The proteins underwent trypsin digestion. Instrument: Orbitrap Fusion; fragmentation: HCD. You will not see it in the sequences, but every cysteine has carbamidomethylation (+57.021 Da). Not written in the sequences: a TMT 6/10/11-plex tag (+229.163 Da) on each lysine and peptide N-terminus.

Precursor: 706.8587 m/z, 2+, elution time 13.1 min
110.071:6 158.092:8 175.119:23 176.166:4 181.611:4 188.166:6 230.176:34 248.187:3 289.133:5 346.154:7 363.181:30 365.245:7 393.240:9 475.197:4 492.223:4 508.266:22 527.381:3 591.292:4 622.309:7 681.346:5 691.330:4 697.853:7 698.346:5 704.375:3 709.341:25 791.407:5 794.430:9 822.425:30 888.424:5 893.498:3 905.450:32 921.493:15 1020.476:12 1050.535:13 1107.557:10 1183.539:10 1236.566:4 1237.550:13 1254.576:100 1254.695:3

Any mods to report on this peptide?
None.

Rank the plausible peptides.
1. YDNSLVEGMR, 0.99

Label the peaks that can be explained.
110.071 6 unknown
158.092 8 y1-NH3+
175.119 23 y1+
176.166 4 unknown
181.611 4 unknown
188.166 6 unknown
230.176 34 unknown
248.187 3 unknown
289.133 5 y2-NH3+
346.154 7 y3-NH3+
363.181 30 y3+
365.245 7 a1+
393.240 9 b1+
475.197 4 y4-NH3+
492.223 4 y4+
508.266 22 b2+
527.381 3 unknown
591.292 4 y5+
622.309 7 b3+
681.346 5 a4+
691.330 4 b4-H2O+
697.853 7 precursor-H2O++
698.346 5 precursor-NH3++
704.375 3 y6+
709.341 25 b4+
791.407 5 y7+
794.430 9 a5+
822.425 30 b5+
888.424 5 y8-NH3+
893.498 3 a6+
905.450 32 y8+
921.493 15 b6+
1020.476 12 y9+
1050.535 13 b7+
1107.557 10 b8+
1183.539 10 unknown
1236.566 4 unknown
1237.550 13 unknown
1254.576 100 unknown
1254.695 3 unknown